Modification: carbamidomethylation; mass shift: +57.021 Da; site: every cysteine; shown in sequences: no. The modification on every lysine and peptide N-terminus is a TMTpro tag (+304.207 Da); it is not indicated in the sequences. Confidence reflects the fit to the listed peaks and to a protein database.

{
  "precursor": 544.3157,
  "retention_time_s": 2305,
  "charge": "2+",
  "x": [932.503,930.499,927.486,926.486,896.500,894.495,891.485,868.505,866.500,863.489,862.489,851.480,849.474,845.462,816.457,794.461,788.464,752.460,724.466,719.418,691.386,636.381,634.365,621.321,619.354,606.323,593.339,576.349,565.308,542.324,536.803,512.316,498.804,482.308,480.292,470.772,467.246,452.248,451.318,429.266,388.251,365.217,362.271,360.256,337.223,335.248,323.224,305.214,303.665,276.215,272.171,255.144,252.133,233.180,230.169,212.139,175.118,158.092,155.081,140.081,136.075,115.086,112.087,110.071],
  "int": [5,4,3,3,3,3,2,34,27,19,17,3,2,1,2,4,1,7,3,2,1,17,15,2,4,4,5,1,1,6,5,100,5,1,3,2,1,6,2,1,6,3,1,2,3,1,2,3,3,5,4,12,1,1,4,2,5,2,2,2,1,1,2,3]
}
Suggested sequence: M(ox)PGPLPR
Chance of being right: 0.90
Formula: C42[13C]7H83N11[15N]2O12S | Theoretical neutral mass: 1086.6180 Da | Precursor error: -1.1 ppm | Explained intensity: 45% | Cleavages seen: 4 of 6 | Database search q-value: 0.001 | Protein match: Fibromodulin (FMOD, Q06828) | Location: 170-176 | Species: Homo sapiens | Neutral mass: 1086.617 Da
What each peak is: imm R-NH3 = 112.087 | y1-NH3 = 158.092 | y1 = 175.118 | y2-NH3 = 255.144 | y2 = 272.171 | intact tag = 305.214 | b1 = 452.248 | y4 = 482.308 | precursor-CH4SO++ = 512.316 | b3-CH4SO = 542.324 | b3 = 606.323 | y6-NH3 = 619.354 | y6 = 636.381 | b5-CH4SO = 752.460 | a5 = 788.464 | b5 = 816.457

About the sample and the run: Sample source (organism): Homo sapiens. enzyme=trypsin. MS/MS on Orbitrap Exploris 480, fragmentation by HCD.